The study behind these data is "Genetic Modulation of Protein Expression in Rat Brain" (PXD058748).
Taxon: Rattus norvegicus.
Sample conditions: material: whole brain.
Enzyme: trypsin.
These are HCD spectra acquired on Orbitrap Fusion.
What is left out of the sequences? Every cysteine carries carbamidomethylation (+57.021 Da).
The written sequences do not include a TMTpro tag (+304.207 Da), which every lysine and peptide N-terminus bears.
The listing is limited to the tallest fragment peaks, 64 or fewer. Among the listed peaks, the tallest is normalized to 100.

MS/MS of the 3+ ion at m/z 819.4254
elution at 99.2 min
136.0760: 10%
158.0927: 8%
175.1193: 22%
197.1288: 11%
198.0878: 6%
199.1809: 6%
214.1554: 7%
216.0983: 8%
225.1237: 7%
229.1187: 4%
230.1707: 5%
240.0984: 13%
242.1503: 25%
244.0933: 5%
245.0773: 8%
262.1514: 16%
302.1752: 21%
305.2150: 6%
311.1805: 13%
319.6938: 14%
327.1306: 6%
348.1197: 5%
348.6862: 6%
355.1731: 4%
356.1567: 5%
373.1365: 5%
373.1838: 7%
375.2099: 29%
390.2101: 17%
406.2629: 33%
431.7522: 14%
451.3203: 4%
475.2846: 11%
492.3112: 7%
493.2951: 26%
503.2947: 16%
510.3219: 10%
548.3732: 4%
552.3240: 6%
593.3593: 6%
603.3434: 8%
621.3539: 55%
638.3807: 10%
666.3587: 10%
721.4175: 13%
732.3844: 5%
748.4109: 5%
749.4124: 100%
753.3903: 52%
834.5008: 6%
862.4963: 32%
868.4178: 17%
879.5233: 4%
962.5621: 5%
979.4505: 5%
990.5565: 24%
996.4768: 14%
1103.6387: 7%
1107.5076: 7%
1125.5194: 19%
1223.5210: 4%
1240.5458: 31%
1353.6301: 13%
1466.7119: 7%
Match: TSQQLQLIDEQDSYIQSR (confidence 99%)
PTMs: only the fixed ones | Elemental formula: C98[13C]7H171N27[15N]2O38 | Mass error: +1.2 ppm | Matched intensity: 76% | Protein: Syntaxin-5 (Stx5, Q08851) | Residues: 252-269
Fragment annotation: 175.1193 is y1 | 262.1514 is y2 | 390.2101 is y3 | 503.2947 is y4 | 666.3587 is y5 | 753.3903 is y6 | 868.4178 is y7 | 996.4768 is y8 | 1125.5194 is y9 | 1240.5458 is y10 | 1353.6301 is y11 | 1466.7119 is y12 | 406.2629 is b1 | 493.2951 is b2 | 621.3539 is b3 | 749.4124 is b4 | 862.4963 is b5 | 990.5565 is b6 | 1103.6387 is b7 | 158.0927 is y1-NH3 | 373.1838 is y3-NH3 | 979.4505 is y8-NH3 | 1107.5076 is y9-H2O | 1223.5210 is y10-NH3 | 475.2846 is b2-H2O | 603.3434 is b3-H2O | 732.3844 is b4-NH3 | 593.3593 is a3 | 721.4175 is a4 | 834.5008 is a5 | 962.5621 is a6 | 198.0878 is internal-SQ-H2O | 214.1554 is internal-QL-CO | 216.0983 is internal-SQ | 229.1187 is internal-ID | 242.1503 is internal-QL | 244.0933 is internal-QD | 245.0773 is internal-DE | 373.1365 is internal-DEQ | 136.0760 is imm(Y) | 305.2150 is cleaved tag